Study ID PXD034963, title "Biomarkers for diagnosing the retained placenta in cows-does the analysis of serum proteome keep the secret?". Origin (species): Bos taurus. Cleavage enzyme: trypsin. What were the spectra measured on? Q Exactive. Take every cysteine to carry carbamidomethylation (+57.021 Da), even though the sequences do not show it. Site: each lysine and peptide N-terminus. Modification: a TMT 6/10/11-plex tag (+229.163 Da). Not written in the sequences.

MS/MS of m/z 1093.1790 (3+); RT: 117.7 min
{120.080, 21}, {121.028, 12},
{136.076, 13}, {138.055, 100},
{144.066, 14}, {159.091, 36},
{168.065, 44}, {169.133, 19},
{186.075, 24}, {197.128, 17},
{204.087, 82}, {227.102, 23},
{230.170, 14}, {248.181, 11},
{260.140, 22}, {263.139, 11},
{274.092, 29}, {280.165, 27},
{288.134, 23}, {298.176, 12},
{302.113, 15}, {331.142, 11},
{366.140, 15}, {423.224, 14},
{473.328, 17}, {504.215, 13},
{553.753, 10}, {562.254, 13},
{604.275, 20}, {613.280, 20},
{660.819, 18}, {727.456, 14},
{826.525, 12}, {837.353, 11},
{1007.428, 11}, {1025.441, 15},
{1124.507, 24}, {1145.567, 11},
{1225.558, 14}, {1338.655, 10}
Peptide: CGDTSSSTVTLGCLVSSYMPEPVTVTWN 0.60
Measured neutral mass: 3276.515 Da
Peak identities: 136.076 Imm-Y; 159.091 Imm-W; 230.170 tag ion; 302.113 y2-NH3; 562.254 b3; 837.353 b6; 1007.428 b8-H2O; 1025.441 b8; 1124.507 b9; 1225.558 b10; 1338.655 b11